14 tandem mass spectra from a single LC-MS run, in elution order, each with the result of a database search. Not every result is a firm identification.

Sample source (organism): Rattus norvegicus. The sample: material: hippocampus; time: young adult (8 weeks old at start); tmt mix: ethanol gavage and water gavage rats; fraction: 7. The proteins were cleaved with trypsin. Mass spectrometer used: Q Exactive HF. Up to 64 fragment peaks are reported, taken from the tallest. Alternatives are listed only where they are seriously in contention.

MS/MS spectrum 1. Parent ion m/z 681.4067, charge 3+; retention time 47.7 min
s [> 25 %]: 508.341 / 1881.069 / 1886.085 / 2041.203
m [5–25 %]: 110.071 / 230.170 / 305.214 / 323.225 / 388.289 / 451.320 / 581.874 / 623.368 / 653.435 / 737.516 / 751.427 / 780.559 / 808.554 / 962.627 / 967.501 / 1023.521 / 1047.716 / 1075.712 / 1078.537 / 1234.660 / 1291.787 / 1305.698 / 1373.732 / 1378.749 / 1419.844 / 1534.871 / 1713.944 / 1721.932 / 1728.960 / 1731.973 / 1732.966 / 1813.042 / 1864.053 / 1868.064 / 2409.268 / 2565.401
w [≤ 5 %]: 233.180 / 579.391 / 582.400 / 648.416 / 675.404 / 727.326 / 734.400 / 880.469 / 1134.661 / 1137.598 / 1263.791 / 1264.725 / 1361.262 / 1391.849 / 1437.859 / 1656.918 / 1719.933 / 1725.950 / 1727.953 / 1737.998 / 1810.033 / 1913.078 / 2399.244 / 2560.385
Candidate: (tmtpro)-K(tmtpro)APGLSEQN(deam)GK(tmtpro)
Certainty: 99%
Protein's organism: Rattus norvegicus
Ion assignments: 451.320 y1; 508.341 y2; 623.368 y3; 751.427 y4; 880.469 y5; 967.501 y6; 1137.598 y8; 1234.660 y9; 1305.698 y10; 737.516 b1; 808.554 b2; 962.627 b4; 1075.712 b5; 581.874 b6^2; 1291.787 b7; 1419.844 b8; 1534.871 b9; 734.400 y4-NH3; 780.559 a2; 1047.716 a5; 1263.791 a7; 1391.849 a8; 675.404 p-H2O^3; 305.214 tag ion

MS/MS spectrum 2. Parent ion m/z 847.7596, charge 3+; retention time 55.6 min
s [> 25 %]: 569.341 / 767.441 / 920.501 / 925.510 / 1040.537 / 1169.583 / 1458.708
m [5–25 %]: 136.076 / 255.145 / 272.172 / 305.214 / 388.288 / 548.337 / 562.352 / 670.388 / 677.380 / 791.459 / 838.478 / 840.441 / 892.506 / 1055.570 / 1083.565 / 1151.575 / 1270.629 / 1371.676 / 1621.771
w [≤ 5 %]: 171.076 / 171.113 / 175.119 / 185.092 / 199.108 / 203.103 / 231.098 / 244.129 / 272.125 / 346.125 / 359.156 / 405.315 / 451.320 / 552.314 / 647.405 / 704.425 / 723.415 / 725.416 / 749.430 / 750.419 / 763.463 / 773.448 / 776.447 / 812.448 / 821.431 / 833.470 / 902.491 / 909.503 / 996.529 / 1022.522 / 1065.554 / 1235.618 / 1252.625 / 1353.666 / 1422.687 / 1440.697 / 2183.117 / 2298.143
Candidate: SGVDK(tmtpro)EYSTTEDSAPTPSLPR
Certainty: 99%
Ion assignments: 175.119 y1; 272.172 y2; 569.341 y5; 670.388 y6; 767.441 y7; 838.478 y8; 925.510 y9; 1040.537 y10; 1169.583 y11; 1270.629 y12; 1371.676 y13; 1458.708 y14; 1621.771 y15; 2183.117 y17; 2298.143 y18; 244.129 b3; 359.156 b4; 791.459 b5; 920.501 b6; 1083.565 b7; 255.145 y2-NH3; 552.314 y5-NH3; 749.430 y7-H2O; 750.419 y7-NH3; 1022.522 y10-H2O; 1151.575 y11-H2O; 1252.625 y12-H2O; 1353.666 y13-H2O; 1440.697 y14-H2O; 773.448 b5-H2O; 902.491 b6-H2O; 1065.554 b7-H2O; 763.463 a5; 892.506 a6; 1055.570 a7; 171.113 internal PT-CO; 185.092 internal PS; 199.108 internal PT; 203.103 internal TT; 231.098 internal TE; 272.125 internal GVD; 346.125 internal TED; 548.337 internal DK(tmtpro); 562.352 internal K(tmtpro)E; 647.405 internal VDK(tmtpro); 677.380 internal DK(tmtpro)E; 704.425 internal GVDK(tmtpro); 725.416 internal K(tmtpro)EY; 776.447 internal VDK(tmtpro)E; 812.448 internal K(tmtpro)EYS; 840.441 internal DK(tmtpro)EY; 136.076 immonium Y; 305.214 tag ion

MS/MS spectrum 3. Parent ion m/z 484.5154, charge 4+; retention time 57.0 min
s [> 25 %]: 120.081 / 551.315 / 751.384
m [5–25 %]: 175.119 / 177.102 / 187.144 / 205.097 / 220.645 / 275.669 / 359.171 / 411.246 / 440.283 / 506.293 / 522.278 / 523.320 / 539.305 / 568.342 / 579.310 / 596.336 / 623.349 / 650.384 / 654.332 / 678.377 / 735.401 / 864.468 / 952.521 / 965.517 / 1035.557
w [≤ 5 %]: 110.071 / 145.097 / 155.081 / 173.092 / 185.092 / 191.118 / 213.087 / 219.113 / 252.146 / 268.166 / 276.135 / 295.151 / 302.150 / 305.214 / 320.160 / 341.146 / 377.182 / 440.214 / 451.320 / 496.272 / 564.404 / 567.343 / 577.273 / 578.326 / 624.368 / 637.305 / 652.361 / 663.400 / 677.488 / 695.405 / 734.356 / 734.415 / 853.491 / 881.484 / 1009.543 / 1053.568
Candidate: (tmtpro)-QYVGFATLPN(deam)QVHR
Certainty: 99%
Ion assignments: 175.119 y1; 411.246 y3; 539.305 y4; 654.332 y5; 751.384 y6; 864.468 y7; 965.517 y8; 596.336 b2; 695.405 b3; 295.151 y2-NH3; 522.278 y4-NH3; 637.305 y5-NH3; 734.356 y6-NH3; 578.326 b2-H2O; 579.310 b2-NH3; 678.377 b3-NH3; 734.415 b4-H2O; 735.401 b4-NH3; 881.484 b5-H2O; 952.521 b6-H2O; 1053.568 b7-H2O; 568.342 a2; 145.097 internal AT-CO; 155.081 internal AT-H2O; 173.092 internal AT; 177.102 internal GF-CO; 185.092 internal PN(deam)-CO; 191.118 internal FA-CO; 205.097 internal GF; 213.087 internal PN(deam); 219.113 internal FA; 276.135 internal GFA; 320.160 internal YVG; 341.146 internal PN(deam)Q; 377.182 internal GFAT; 440.214 internal PN(deam)QV; 577.273 internal PN(deam)QVH; 110.071 immonium H; 120.081 immonium F; 305.214 tag ion

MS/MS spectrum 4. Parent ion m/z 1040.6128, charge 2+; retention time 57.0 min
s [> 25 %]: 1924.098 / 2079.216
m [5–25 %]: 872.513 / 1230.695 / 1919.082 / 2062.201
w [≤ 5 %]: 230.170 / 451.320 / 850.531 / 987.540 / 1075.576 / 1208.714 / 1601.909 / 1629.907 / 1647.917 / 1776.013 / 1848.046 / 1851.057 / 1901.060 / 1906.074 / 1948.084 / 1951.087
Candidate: (tmtpro)-NLK(tmtpro)EDGISAAK(tmtpro) plus a sodium ion in place of a proton (+21.982 Da), site not determined
Certainty: 40%
Ion assignments: 451.320 y1; 850.531 y6; 987.540 y7; 1230.695 b5; 1629.907 b10; 1601.909 a10

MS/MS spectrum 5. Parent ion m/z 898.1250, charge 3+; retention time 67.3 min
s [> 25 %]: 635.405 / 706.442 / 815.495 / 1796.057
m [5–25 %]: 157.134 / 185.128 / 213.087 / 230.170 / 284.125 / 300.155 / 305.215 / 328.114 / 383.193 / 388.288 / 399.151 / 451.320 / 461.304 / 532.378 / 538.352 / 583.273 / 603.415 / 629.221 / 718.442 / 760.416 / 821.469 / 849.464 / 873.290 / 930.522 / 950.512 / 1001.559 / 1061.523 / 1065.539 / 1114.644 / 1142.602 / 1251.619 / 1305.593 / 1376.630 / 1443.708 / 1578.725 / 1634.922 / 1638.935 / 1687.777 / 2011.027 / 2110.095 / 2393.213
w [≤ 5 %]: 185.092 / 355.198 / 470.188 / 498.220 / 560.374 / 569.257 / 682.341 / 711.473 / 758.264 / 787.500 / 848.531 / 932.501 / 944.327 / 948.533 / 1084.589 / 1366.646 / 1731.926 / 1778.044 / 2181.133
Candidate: IADPDAVK(tmtpro)PDDWDEDAPSK(tmtpro)
Certainty: 99%
Protein's organism: Rattus norvegicus
Ion assignments: 451.320 y1; 538.352 y2; 635.405 y3; 706.442 y4; 821.469 y5; 950.512 y6; 1065.539 y7; 1251.619 y8; 1366.646 y9; 1578.725 y11; 2011.027 y12; 2110.095 y13; 2181.133 y14; 2393.213 y16; 185.128 b2; 300.155 b3; 583.273 b6; 682.341 b7; 1114.644 b8; 932.501 y6-H2O; 157.134 a2; 185.092 internal PS; 213.087 internal DP; 284.125 internal ADP; 328.114 internal DPD; 383.193 internal PDAV; 399.151 internal ADPD; 532.378 internal VK(tmtpro); 603.415 internal AVK(tmtpro); 629.221 internal PDDWD; 718.442 internal DAVK(tmtpro); 758.264 internal PDDWDE; 760.416 internal K(tmtpro)PDD; 815.495 internal PDAVK(tmtpro); 305.215 tag ion

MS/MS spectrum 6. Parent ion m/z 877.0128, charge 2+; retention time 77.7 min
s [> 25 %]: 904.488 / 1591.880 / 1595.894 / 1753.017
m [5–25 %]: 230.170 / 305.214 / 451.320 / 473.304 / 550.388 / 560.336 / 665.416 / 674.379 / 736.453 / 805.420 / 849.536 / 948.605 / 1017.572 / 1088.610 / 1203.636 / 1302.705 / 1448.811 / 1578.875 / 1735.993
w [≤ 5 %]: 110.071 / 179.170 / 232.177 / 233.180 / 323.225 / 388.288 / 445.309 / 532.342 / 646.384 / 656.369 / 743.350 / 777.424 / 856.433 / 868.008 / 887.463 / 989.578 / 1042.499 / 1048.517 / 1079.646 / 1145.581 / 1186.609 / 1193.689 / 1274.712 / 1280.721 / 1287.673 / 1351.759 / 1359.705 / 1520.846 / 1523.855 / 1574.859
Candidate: (tmtpro)-PASNMVIADVK(tmtpro)
Certainty: 99%
Ion assignments: 451.320 y1; 550.388 y2; 665.416 y3; 736.453 y4; 849.536 y5; 948.605 y6; 1079.646 y7; 1193.689 y8; 1280.721 y9; 1351.759 y10; 473.304 b2; 560.336 b3; 674.379 b4; 805.420 b5; 904.488 b6; 1017.572 b7; 1088.610 b8; 1203.636 b9; 1302.705 b10; 656.369 b4-H2O; 887.463 b6-NH3; 1186.609 b9-NH3; 445.309 a2; 532.342 a3; 646.384 a4; 777.424 a5; 989.578 a7; 1274.712 a10; 868.008 p-H2O^2; 1753.017 p; 305.214 tag ion

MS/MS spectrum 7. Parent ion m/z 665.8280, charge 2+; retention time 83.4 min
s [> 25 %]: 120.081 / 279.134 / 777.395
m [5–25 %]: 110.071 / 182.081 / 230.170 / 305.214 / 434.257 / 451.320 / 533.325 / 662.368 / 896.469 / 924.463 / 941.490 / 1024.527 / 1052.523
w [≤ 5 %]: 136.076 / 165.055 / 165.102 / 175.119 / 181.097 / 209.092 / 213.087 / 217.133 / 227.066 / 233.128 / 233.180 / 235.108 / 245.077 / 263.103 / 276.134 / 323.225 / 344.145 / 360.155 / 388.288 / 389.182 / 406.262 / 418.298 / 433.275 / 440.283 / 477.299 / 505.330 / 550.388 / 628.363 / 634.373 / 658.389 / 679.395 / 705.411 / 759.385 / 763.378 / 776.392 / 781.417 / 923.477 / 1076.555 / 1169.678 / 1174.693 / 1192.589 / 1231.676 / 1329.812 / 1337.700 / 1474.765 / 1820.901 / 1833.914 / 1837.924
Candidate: (tmtpro)-EVEDFQPY
Certainty: 99%
Ion assignments: 182.081 y1; 279.134 y2; 434.257 b1; 533.325 b2; 662.368 b3; 777.395 b4; 924.463 b5; 1052.523 b6; 389.182 y3-H2O; 759.385 b4-H2O; 406.262 a1; 505.330 a2; 634.373 a3; 896.469 a5; 1024.527 a6; 227.066 internal ED-H2O; 235.108 internal DF-CO; 245.077 internal ED; 263.103 internal DF; 276.134 internal FQ; 344.145 internal VED; 120.081 immonium F; 136.076 immonium Y; 305.214 tag ion

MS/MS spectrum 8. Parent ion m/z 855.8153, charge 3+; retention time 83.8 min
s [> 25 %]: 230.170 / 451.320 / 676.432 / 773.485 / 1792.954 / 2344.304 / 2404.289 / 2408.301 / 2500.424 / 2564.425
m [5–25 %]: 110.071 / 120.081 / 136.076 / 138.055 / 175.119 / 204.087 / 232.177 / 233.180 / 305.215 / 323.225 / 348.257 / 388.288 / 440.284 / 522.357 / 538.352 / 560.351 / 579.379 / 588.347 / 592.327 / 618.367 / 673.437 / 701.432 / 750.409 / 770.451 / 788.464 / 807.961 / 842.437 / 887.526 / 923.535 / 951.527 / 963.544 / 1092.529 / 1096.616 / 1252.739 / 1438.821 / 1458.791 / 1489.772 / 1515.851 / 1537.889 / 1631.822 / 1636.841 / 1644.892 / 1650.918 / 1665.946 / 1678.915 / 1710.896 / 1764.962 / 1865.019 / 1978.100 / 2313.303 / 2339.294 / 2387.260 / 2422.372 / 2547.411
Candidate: (tmtpro)-ATDLK(tmtpro)DWVQETM(ox)AK(tmtpro) at M+1
Certainty: 90%
Protein's organism: Rattus norvegicus
Ion assignments: 451.320 y1; 522.357 y2; 592.327 b3; 1252.739 b6; 1438.821 b7; 1537.889 b8; 1665.946 b9; 963.544 y6-CH4SO; 560.351 b5-H2O^2; 348.257 a1; 2564.425 p; 305.215 tag ion

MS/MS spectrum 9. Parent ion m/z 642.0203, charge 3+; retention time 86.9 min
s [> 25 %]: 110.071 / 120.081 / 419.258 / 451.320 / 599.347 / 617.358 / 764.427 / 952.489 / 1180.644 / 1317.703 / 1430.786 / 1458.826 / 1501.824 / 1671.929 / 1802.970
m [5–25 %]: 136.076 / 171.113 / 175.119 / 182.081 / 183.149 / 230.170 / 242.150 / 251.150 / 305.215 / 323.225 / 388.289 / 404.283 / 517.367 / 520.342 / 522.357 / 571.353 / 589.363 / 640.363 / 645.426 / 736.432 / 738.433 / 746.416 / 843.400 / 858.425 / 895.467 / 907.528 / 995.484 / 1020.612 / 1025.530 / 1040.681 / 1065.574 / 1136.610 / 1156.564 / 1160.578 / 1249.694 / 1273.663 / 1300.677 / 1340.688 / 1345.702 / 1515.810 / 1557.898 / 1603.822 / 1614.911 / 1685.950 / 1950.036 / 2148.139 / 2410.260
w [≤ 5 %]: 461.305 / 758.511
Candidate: (tmtpro)-VLQIVTNRDDVQGY
Certainty: 65%
Ion assignments: 182.081 y1; 404.283 b1; 517.367 b2; 645.426 b3; 758.511 b4; 1458.826 b10; 1557.898 b11; 1685.950 b12; 136.076 immonium Y; 305.215 tag ion

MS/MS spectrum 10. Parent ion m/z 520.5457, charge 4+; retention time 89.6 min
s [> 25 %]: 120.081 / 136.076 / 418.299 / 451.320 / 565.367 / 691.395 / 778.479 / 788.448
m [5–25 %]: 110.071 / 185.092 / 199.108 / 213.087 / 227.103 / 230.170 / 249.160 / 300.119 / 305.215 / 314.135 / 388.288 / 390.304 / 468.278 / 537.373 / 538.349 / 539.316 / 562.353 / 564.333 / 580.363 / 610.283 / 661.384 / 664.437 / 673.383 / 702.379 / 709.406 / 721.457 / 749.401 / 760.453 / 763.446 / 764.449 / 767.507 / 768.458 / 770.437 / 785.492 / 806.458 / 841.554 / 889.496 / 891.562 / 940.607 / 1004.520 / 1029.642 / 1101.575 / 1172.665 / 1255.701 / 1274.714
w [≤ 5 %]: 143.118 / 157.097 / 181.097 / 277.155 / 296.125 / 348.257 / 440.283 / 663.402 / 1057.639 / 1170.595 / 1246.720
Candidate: unidentified

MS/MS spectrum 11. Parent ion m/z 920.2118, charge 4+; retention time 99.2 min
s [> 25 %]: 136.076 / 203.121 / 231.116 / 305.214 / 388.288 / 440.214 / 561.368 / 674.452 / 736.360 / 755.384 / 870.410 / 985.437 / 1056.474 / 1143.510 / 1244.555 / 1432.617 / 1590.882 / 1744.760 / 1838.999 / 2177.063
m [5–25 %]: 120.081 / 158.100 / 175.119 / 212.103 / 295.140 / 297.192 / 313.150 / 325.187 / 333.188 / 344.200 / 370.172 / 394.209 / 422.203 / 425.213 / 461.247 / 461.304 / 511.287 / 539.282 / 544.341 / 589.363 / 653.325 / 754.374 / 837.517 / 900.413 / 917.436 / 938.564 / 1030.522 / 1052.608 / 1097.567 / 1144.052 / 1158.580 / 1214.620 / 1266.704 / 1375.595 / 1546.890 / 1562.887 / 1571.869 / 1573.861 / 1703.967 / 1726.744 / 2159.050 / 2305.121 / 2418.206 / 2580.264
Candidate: MVIPGGIDVNTYLQK(tmtpro)PSQGMTSADDFFQGTR
Certainty: 99%
Protein's organism: Rattus norvegicus
Ion assignments: 175.119 y1; 333.188 y3; 461.247 y4; 755.384 y6; 870.410 y7; 985.437 y8; 1056.474 y9; 1143.510 y10; 1244.555 y11; 1375.595 y12; 1432.617 y13; 1744.760 y16; 2177.063 y17; 2305.121 y18; 2418.206 y19; 231.116 b2; 344.200 b3; 1097.567 b11; 1726.744 y16-H2O; 2159.050 y17-H2O; 1144.052 y18-H2O^2; 203.121 a2; 212.103 internal PGG; 295.140 internal PSQ-H2O; 313.150 internal PSQ; 325.187 internal IPGG; 370.172 internal PSQG; 440.214 internal PGGID; 539.282 internal PGGIDV; 561.368 internal QK(tmtpro); 674.452 internal LQK(tmtpro); 837.517 internal YLQK(tmtpro); 120.081 immonium F; 136.076 immonium Y; 305.214 tag ion

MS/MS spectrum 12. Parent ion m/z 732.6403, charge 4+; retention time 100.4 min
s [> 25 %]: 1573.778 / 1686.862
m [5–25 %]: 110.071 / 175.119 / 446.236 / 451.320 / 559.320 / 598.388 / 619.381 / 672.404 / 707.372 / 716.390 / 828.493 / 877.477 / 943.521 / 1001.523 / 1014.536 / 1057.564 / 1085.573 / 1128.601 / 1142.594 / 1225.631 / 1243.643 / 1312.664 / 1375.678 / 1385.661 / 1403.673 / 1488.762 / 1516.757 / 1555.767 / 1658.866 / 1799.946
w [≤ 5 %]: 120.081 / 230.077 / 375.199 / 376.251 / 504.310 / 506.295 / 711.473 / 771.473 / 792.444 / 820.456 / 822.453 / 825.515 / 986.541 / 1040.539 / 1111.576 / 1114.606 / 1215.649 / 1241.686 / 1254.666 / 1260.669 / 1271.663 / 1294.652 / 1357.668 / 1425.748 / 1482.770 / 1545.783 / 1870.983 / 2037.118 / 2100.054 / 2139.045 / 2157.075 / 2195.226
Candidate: (tmtpro)-AMEAIGHAGTC(cam)LGILANDGVLLAAER
Certainty: 99%
Protein's organism: Rattus norvegicus
Ion assignments: 175.119 y1; 375.199 y3; 446.236 y4; 559.320 y5; 672.404 y6; 771.473 y7; 828.493 y8; 943.521 y9; 1057.564 y10; 1128.601 y11; 1241.686 y12; 376.251 b1; 707.372 b4; 820.456 b5; 877.477 b6; 1014.536 b7; 1085.573 b8; 1142.594 b9; 1243.643 b10; 1403.673 b11; 1516.757 b12; 1573.778 b13; 1686.862 b14; 1799.946 b15; 1870.983 b16; 2100.054 b18; 2157.075 b19; 1040.539 y10-NH3; 1111.576 y11-NH3; 1225.631 b10-H2O; 1385.661 b11-H2O; 1555.767 b13-H2O; 986.541 a7; 1114.606 a9; 1215.649 a10; 1375.678 a11; 1488.762 a12; 1545.783 a13; 1658.866 a14; 230.077 internal ND; 110.071 immonium H

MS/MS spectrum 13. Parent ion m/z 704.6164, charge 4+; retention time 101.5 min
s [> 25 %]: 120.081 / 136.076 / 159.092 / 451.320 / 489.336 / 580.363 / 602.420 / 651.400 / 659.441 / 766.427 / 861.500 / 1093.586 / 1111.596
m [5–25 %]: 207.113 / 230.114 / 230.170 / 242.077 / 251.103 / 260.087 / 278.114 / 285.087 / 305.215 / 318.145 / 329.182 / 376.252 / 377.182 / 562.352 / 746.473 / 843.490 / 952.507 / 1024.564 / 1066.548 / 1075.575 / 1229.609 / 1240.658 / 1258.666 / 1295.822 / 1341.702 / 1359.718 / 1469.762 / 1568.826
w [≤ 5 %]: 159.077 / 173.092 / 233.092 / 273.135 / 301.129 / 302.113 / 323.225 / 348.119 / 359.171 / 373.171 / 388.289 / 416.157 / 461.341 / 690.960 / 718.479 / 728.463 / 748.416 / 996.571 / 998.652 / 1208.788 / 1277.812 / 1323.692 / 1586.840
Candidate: (tmtpro)-AILGSDYSFTQVYNWDAEK(tmtpro)
Certainty: 99%
Protein's organism: Rattus norvegicus
Ion assignments: 451.320 y1; 580.363 y2; 651.400 y3; 766.427 y4; 952.507 y5; 1066.548 y6; 1229.609 y7; 376.252 b1; 489.336 b2; 602.420 b3; 659.441 b4; 746.473 b5; 861.500 b6; 1024.564 b7; 1111.596 b8; 1258.666 b9; 1359.718 b10; 1586.840 b12; 562.352 y2-H2O; 748.416 y4-H2O; 728.463 b5-H2O; 843.490 b6-H2O; 1093.586 b8-H2O; 1240.658 b9-H2O; 1341.702 b10-H2O; 1469.762 b11-H2O; 1568.826 b12-H2O; 461.341 a2; 718.479 a5; 996.571 a7; 230.114 internal TQ; 233.092 internal YS-H2O; 242.077 internal GSD-H2O; 251.103 internal YS; 260.087 internal GSD; 273.135 internal NW-CO; 278.114 internal YN; 301.129 internal NW; 302.113 internal WD; 329.182 internal TQV; 359.171 internal FTQ-H2O; 373.171 internal LGSD; 377.182 internal FTQ; 416.157 internal NWD; 120.081 immonium F; 136.076 immonium Y; 159.092 immonium W; 305.215 tag ion

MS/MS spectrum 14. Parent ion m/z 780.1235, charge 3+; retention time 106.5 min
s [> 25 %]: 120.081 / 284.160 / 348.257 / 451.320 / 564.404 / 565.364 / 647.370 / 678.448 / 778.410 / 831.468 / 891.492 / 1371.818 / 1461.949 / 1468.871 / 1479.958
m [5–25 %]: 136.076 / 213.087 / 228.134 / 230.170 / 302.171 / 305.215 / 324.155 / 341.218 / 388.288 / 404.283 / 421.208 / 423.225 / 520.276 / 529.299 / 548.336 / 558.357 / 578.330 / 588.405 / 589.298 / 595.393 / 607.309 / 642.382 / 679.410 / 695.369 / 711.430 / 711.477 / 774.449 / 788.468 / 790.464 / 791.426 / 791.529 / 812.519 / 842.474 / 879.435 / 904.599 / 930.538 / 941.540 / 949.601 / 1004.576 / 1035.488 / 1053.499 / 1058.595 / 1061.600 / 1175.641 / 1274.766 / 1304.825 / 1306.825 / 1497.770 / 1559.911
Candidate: STIINLLDPPPEVSALINK(tmtpro)
Certainty: 99%
Ion assignments: 451.320 y1; 565.364 y2; 678.448 y3; 791.529 y4; 949.601 y6; 1274.766 y9; 1371.818 y10; 1468.871 y11; 302.171 b3; 529.299 b5; 642.382 b6; 548.336 y2-NH3; 284.160 b3-H2O; 774.449 p-NH3^3; 324.155 internal PPE; 341.218 internal IIN; 421.208 internal PPPE; 423.225 internal LDPP; 520.276 internal PPPEV; 607.309 internal PPPEVS; 305.215 tag ion